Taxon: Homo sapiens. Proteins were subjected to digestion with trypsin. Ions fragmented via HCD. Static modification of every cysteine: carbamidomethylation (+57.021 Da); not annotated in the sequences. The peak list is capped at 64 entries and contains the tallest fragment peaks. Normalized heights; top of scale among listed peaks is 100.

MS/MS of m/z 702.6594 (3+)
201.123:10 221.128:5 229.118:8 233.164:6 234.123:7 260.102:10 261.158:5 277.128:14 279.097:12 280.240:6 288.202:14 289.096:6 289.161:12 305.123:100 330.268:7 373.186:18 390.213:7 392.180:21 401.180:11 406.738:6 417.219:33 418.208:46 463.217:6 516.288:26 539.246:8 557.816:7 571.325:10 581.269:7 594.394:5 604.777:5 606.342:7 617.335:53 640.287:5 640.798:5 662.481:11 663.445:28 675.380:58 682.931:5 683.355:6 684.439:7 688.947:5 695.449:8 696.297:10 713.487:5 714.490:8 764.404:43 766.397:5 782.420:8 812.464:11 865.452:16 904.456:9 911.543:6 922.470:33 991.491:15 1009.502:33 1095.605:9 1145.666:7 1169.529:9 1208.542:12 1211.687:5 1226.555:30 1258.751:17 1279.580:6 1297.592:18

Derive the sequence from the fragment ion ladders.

Given a precursor m/z of 702.6594 and a charge of 3+, the neutral mass equals 2104.956 Da.

y ladder, read from the C-terminal end, beginning with water plus a proton (19.018):
y2 289.161: +270.143 = possibly N + R
y3 417.219: +128.058 = Q
y4 516.288: +99.069 = V
y5 617.335: +101.047 = T
y6 764.404: +147.069 = F
y7 865.452: +101.048 = T
y8 922.470: +57.018 = G
y9 1009.502: +87.032 = S
y10 1169.529: +160.027 = C(+57.02)
y11 1226.555: +57.026 = G
y12 1297.592: +71.037 = A
Between the last y ion and the whole peptide (MH+): 808.37 = residues not identified by this step

b series, read from the N-terminus, beginning at a proton (1.007):
b? 305.123: +304.116 = residues not identified by this step
b? 418.208: +113.085 = L/I
b? 581.269: +163.061 = Y
b? 696.297: +115.028 = D

The complement of y 1297.592 lies 113.08 from b 696.297: L/I

Reading, N- to C-terminus: {304.116}LYDLAGCSGTFTVQ{270.143} (unresolved stretches are given as masses). Each L may be isoleucine.

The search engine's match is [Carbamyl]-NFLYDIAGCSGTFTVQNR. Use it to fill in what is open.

304.116 Da is [Carbamyl]-NF, whose residues add up to 304.117.
270.143 Da is NR, whose residues add up to 270.144.
Its calculated mass is 2104.964 Da, and the precursor gives 2104.956.

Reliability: 0.99
Ions assigned: 201.123 = int TV | 229.118 = int DI | 233.164 = int FL-CO | 261.158 = int FL | 277.128 = a2 | 279.097 = int YD | 289.096 = int AGC | 289.161 = y2 | 305.123 = b2 | 390.213 = a3 | 392.180 = int LYD | 401.180 = b3-NH3 | 417.219 = y3 | 418.208 = b3 | 463.217 = int YDIA | 516.288 = y4 | 539.246 = int FLYD | 581.269 = b4 | 604.777 = y11-H2O(2+) | 617.335 = y5 | 696.297 = b5 | 764.404 = y6 | 865.452 = y7 | 904.456 = y8-H2O | 922.470 = y8 | 991.491 = y9-H2O | 1009.502 = y9 | 1169.529 = y10 | 1208.542 = y11-H2O | 1226.555 = y11 | 1279.580 = y12-H2O | 1297.592 = y12